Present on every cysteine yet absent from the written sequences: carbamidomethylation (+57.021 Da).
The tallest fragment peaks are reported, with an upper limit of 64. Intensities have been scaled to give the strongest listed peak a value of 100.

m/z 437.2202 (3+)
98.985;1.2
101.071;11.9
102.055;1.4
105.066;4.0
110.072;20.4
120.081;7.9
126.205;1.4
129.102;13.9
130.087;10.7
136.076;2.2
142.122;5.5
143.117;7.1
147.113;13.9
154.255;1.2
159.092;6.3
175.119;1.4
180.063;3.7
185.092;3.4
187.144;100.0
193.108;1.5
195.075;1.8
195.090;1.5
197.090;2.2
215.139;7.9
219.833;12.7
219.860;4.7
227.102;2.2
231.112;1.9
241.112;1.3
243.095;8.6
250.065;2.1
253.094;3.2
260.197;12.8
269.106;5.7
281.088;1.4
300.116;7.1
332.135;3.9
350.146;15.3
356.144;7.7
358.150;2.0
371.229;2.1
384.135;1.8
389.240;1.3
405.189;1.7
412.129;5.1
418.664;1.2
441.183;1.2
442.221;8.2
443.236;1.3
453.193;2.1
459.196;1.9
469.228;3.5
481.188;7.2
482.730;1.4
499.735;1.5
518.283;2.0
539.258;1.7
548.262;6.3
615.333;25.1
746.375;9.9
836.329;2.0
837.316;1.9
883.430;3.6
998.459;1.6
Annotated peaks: y1 at 147.113 | y2 at 260.197 | y3 at 389.240 | y4 at 518.283 | y5 at 615.333 | y6 at 746.375 | y7 at 883.430 | y7²⁺ at 442.221 | y8 at 998.459 | y8²⁺ at 499.735 | y9²⁺ at 548.262 | b2 at 215.139 | y1-H2O at 129.102 | y1-NH3 at 130.087 | y3-H2O at 371.229 | y9-H2O²⁺ at 539.258 | a2 at 187.144 | internal-PE at 227.102 | internal-HM-CO at 241.112 | internal-DH at 253.094 | internal-HM at 269.106 | internal-PDH at 350.146 | internal-PEE at 356.144 | internal-DHM at 384.135 | internal-PEEL at 469.228 | internal-PDHM at 481.188 | imm E at 102.055 | imm H at 110.072
Best candidate: TLPDHMPEELK [99%]
Elemental formula: C57H92N14O19S | Explained intensity: 69% | Cleavages seen: 9 of 10 | Taxon: Drosophila melanogaster | Neutral mass: 1308.639 Da | Order taken from the database: T1-L2

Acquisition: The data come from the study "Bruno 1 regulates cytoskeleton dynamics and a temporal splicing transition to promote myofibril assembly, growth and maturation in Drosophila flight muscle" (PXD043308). The biological material was derived from Drosophila melanogaster. Dissected flight muscle (30 flies per sample) processed with iST kit (trypsin); peptides separated on 25 cm C18 nanoLC column, 100 min gradient; Q Exactive HF, data-dependent top-10 acquisition, label-free. The digestion used trypsin. Peptides were fragmented with HCD and the spectra were recorded on Q Exactive HF.